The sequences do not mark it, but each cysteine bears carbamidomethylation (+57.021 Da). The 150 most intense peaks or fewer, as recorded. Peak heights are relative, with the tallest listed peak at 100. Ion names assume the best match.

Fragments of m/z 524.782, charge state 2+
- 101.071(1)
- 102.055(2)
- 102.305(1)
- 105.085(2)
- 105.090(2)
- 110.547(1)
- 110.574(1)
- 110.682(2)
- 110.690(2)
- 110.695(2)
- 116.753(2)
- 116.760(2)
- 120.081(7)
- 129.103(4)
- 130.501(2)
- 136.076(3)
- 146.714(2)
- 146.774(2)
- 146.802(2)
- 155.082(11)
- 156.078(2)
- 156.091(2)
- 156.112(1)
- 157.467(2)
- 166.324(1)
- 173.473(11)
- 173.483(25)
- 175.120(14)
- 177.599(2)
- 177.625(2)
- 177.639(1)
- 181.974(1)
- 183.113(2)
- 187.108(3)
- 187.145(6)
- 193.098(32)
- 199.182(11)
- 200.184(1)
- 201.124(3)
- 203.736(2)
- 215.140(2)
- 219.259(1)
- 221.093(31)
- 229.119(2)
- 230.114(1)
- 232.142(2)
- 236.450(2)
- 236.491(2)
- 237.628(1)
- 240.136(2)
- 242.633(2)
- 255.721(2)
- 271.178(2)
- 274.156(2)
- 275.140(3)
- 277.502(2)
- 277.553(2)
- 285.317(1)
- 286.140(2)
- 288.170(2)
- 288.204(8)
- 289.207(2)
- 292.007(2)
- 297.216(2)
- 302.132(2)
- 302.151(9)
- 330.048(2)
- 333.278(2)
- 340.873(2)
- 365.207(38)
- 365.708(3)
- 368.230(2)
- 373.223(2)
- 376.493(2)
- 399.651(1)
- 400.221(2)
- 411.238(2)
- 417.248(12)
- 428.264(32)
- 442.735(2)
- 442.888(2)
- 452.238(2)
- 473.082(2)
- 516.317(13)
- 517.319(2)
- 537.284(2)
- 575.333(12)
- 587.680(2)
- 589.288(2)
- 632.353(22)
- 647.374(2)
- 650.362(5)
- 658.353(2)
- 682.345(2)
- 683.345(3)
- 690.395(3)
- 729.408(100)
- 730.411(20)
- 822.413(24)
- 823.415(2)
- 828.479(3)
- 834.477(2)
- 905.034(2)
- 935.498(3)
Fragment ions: F immonium 120.081, Y immonium 136.076, internal PG 155.082, y1 175.120, a2 193.098, b2 221.093, y2 232.142, y5^2+ 288.170, b3-18 302.151, y7^2+ 365.207, y7^2+ 13C 365.708, y4-17 411.238, y4 428.264, y5 575.333, y6 632.353, y7 729.408, y7 13C 730.411, y8 828.479
Plausible peptides: {"GYVPGFPVGR": 0.99}
PTMs: none
Elemental formula: C50H73N13O12
Backbone bonds with an ion: 7 of 9
Source protein: Probable glycine dehydrogenase (decarboxylating) subunit 1 (gcvPA, Q72C59)
Protein positions: 401-410
Taxon: Nitratidesulfovibrio vulgaris
Residues whose order the peaks leave open: G1-Y2, P7-V8

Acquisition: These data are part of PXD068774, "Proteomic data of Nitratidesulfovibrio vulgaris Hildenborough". The sample is from Nitratidesulfovibrio vulgaris str. Hildenborough. Recorded for this sample: strain: Hildenborough DSM 644; material: whole cell pellet; treatment: no sulfamethoxazole; dose: 0 µM; medium: hydrogen, acetate, sulfate; time: day 31, late stationary phase; extract: tryptic digest of crude extract. The peptides come from proteins digested with trypsin. The mass spectrometer used was Orbitrap Fusion, with HCD as the fragmentation method.